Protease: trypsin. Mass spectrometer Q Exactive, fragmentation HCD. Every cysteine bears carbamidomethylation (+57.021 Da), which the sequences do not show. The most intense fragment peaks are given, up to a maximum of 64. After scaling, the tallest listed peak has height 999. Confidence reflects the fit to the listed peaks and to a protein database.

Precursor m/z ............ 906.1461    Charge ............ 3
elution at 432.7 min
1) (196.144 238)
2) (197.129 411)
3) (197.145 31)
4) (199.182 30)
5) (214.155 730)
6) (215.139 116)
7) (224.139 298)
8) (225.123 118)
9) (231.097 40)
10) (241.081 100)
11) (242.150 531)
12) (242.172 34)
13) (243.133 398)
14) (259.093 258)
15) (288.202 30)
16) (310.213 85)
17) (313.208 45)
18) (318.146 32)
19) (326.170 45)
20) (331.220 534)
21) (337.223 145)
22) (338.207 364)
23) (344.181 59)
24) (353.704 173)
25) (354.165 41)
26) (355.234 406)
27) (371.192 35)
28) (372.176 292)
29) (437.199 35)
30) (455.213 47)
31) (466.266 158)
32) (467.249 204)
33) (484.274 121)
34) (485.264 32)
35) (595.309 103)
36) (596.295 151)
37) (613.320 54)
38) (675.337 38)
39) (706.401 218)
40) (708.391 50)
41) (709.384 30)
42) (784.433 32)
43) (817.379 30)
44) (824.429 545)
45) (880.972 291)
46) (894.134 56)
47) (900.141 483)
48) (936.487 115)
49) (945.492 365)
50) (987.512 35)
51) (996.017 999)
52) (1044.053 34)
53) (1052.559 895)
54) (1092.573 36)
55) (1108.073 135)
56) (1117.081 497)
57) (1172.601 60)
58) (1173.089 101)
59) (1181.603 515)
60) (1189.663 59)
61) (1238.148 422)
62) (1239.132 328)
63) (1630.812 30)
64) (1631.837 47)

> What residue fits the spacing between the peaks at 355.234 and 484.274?
The residue matching the gap of 129.040 is glutamate (E), residue mass 129.043.

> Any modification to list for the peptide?
No reportable modification.

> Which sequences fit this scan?
QLLEELTELPVMVELASDFLDRR [very strong, 99%]

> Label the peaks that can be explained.
331.220,y2
706.401,y5
353.704,y5++
1092.573,y9
824.429,y14++
880.972,y15++
945.492,y16++
996.017,y17++
1052.559,y18++
1117.081,y19++
1181.603,y20++
1238.148,y21++
242.150,b2
355.234,b3
484.274,b4
613.320,b5
313.208,y2-H2O
1630.812,y14-NH3
936.487,y16-H2O++
987.512,y17-NH3++
1044.053,y18-NH3++
1108.073,y19-H2O++
1172.601,y20-H2O++
1173.089,y20-NH3++
224.139,b2-H2O
225.123,b2-NH3
337.223,b3-H2O
338.207,b3-NH3
466.266,b4-H2O
467.249,b4-NH3
595.309,b5-H2O
596.295,b5-NH3
708.391,b6-H2O
709.384,b6-NH3
214.155,a2
900.141,precursor-H2O+++
197.129,int. PV
215.139,int. LT
231.097,int. TE
241.081,int. EE-H2O
243.133,int. LE
259.093,int. EE
310.213,int. LPV
326.170,int. ELT-H2O
344.181,int. ELT
354.165,int. LEE-H2O
372.176,int. LEE
485.264,int. LLEE

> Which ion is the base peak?
The signal at m/z 996.017 corresponds to y17++, namely the last 17 residues (TELPVMVELASDFLDRR), charge 2+.

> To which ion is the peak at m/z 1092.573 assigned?
m/z 1092.573 represents y9, namely the last 9 residues (LASDFLDRR), charge 1+.